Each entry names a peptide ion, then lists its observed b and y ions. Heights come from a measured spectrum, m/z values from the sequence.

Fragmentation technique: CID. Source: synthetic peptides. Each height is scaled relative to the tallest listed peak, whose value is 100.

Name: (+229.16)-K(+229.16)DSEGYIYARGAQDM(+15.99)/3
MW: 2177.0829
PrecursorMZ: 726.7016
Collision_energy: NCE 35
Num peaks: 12
351.731 43 b2^2+
459.768 21 b4^2+
488.279 7 b5^2+
569.811 29 b6^2+
626.353 29 b7^2+
693.298 14 y6
695.309 100 y12^2+
707.885 29 b8^2+
885.483 7 b12^2+
927.399 14 y8
949.512 14 b13^2+
1007.026 14 b14^2+

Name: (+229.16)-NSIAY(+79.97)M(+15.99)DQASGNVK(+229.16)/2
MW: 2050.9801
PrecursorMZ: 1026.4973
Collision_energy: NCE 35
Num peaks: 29
344.213 6 b1
376.276 29 y1
431.245 16 b2
475.344 14 y2
544.329 26 b3
589.387 7 y3
597.803 2 y9^2+
615.366 17 b4
646.409 19 y4
733.441 29 y5
754.836 2 y11^2+
804.478 23 y6
854.894 2 y13^2+
858.396 20 b5
932.536 100 y7
1005.431 19 b6
1047.563 13 y8
1120.458 67 b7
1194.599 11 y9
1248.517 12 b8
1319.554 17 b9
1406.586 4 b10
1437.628 9 y10
1463.608 1 b11
1508.665 22 y11
1577.651 6 b12
1621.749 6 y12
1676.719 20 b13
1708.781 8 y13

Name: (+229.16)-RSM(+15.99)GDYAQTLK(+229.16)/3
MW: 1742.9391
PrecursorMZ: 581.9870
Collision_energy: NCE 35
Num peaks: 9
376.276 31 y1
396.697 100 b5^2+
489.360 31 y2
513.747 8 b7^2+
590.407 31 y3
628.301 15 b9^2+
684.843 15 b10^2+
718.466 8 y4
952.567 46 y6

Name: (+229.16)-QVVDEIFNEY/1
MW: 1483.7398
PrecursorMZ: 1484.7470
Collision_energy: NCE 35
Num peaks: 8
457.297 8 b2
556.366 13 b3
671.393 69 b4
800.435 63 b5
913.519 69 b6
1060.588 49 b7
1174.631 43 b8
1303.673 100 b9

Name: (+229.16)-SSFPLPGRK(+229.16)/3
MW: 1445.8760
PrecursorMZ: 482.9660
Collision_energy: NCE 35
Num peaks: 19
188.642 3 y1^2+
266.692 2 y2^2+
295.203 2 y3^2+
317.202 5 b1
343.729 25 y4^2+
376.276 31 y1
404.234 8 b2
448.798 21 y6^2+
522.332 19 y7^2+
532.377 1 y2
536.311 27 b8^2+
551.303 100 b3
565.848 29 y8^2+
589.398 3 y3
648.355 3 b4
686.451 13 y4
761.440 46 b5
896.588 4 y6
915.514 2 b7

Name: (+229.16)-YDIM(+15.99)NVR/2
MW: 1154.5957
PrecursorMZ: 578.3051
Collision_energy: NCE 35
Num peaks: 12
175.119 5 y1
274.187 3 y2
388.230 3 y3
393.234 7 b1
508.260 100 b2
535.266 2 y4
621.345 15 b3
648.350 50 y5
763.377 6 y6
768.380 8 b4
882.423 8 b5
981.491 8 b6

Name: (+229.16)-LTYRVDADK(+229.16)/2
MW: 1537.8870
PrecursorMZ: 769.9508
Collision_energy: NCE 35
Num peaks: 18
343.254 3 b1
376.276 90 y1
444.302 2 b2
489.285 5 b6^2+
491.303 4 y2
548.303 2 y7^2+
562.340 54 y3
582.317 37 b8^2+
598.827 1 y8^2+
607.365 1 b3
677.367 5 y4
763.466 4 b4
776.435 3 y5
862.535 3 b5
977.562 54 b6
1048.599 3 b7
1163.626 100 b8
1196.647 4 y8

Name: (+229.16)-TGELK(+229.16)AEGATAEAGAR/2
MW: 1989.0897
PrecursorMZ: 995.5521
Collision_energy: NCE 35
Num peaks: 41
303.178 2 y3
331.218 4 b1
373.693 1 y8^2+
374.215 32 y4
388.239 3 b2
503.257 6 y5
517.282 23 b3
574.294 7 y6
622.866 3 b8^2+
630.366 12 b4
658.385 8 b9^2+
675.342 13 y7
680.873 9 y12^2+
708.909 9 b10^2+
737.415 52 y13^2+
744.427 8 b11^2+
746.379 13 y8
801.936 11 y14^2+
803.401 100 y9
808.948 33 b12^2+
830.447 30 y15^2+
844.467 26 b13^2+
872.978 24 b14^2+
908.496 48 b15^2+
932.443 36 y10
987.624 18 b5
1003.480 35 y11
1058.661 21 b6
1187.704 75 b7
1244.725 10 b8
1315.762 17 b9
1360.738 24 y12
1416.810 8 b10
1473.822 24 y13
1487.847 9 b11
1602.865 3 y14
1616.890 55 b12
1659.886 21 y15
1687.927 8 b13
1744.948 4 b14
1815.985 26 b15